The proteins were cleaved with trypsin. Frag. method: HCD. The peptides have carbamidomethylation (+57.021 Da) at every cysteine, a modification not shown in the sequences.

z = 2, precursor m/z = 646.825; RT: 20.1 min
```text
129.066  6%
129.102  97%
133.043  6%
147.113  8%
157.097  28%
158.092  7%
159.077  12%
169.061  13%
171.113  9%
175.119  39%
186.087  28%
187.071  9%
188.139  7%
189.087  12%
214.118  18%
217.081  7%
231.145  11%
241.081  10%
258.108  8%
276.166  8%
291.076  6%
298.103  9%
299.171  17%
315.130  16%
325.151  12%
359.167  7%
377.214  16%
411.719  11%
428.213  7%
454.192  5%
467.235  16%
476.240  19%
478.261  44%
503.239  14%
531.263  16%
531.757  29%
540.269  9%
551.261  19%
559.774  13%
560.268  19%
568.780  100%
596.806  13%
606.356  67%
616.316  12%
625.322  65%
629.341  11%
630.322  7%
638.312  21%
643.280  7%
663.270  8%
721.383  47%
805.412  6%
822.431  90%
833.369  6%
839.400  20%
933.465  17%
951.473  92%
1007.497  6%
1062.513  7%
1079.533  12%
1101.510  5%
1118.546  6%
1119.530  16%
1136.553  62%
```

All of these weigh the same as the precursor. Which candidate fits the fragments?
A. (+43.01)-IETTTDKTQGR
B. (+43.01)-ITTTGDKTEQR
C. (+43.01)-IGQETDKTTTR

C - (+43.01)-IGQETDKTTTR. Matches among the b and y ions: 11 for A, 6 for B and 17 for C.

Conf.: near certain, 99%
Labelled peaks: 129.102: a1, 157.097: b1, 158.092: y1-NH3, 175.119: y1, 186.087: internal GQ, 189.087: internal TD-CO, 214.118: b2, 217.081: internal TD, 258.108: internal QE, 276.166: y2, 315.130: internal GQE, 325.151: b3-NH3, 377.214: y3, 411.719: y7++, 454.192: b4-NH3, 467.235: y8-H2O++, 476.240: y8++, 478.261: y4, 531.263: y9-H2O++, 531.757: y9-NH3++, 540.269: y9++, 551.261: b10-NH3++, 559.774: b10++, 560.268: y10-NH3++, 568.780: y10++, 606.356: y5, 638.312: precursor-NH3++, 721.383: y6, 805.412: y7-NH3, 822.431: y7, 933.465: y8-H2O, 951.473: y8, 1062.513: y9-NH3, 1079.533: y9, 1101.510: b10-NH3, 1119.530: y10-NH3, 1136.553: y10